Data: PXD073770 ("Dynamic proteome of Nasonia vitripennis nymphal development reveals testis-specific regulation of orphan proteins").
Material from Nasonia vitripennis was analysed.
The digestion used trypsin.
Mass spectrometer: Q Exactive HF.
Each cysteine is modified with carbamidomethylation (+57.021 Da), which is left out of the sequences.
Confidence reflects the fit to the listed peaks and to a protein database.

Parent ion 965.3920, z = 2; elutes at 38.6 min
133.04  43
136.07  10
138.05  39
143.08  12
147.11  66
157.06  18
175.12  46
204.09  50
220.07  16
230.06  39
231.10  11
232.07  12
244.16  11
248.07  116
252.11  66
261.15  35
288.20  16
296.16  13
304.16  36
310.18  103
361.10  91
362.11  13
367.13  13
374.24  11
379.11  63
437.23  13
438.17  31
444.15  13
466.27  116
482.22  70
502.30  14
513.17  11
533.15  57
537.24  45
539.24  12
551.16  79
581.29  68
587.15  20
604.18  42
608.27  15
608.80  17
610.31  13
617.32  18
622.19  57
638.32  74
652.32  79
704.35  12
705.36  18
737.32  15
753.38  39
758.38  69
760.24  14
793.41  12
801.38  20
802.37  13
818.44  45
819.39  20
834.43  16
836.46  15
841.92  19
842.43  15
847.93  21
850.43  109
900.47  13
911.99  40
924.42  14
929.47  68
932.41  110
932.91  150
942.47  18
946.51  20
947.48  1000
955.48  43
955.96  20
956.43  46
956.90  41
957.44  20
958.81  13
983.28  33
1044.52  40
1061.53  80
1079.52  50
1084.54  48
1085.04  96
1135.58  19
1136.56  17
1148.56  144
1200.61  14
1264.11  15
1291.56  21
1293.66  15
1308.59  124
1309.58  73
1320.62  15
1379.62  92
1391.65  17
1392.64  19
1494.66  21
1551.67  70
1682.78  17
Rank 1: CSMGDACSNPPTADGVYK
Probability correct: 0.99
Molecular formula: C77H120N22O30S3 | Theoretical neutral mass: 1928.7703 Da | Share of listed intensity explained: 59% | Backbone bonds with an ion: 15 of 17 | Order not shown by the fragments: C1-S2, G15-V16
Peak assignments:
133.04 → a1
136.07 → Y immonium
147.11 → y1
220.07 → a2
230.06 → b2-H2O
232.07 → AC internal
248.07 → b2
296.16 → PPT internal
310.18 → y2
361.10 → b3-H2O
379.11 → b3
466.27 → y4
482.22 → PPTAD internal
533.15 → b5-H2O
551.16 → b5
581.29 → y5
604.18 → b6-H2O
622.19 → b6
652.32 → y6
753.38 → y7
850.43 → y8
929.47 → y9-H2O
947.48 → y9
1061.53 → y10
1148.56 → y11
1291.56 → y12-NH3
1308.59 → y12
1379.62 → y13
1494.66 → y14
1551.67 → y15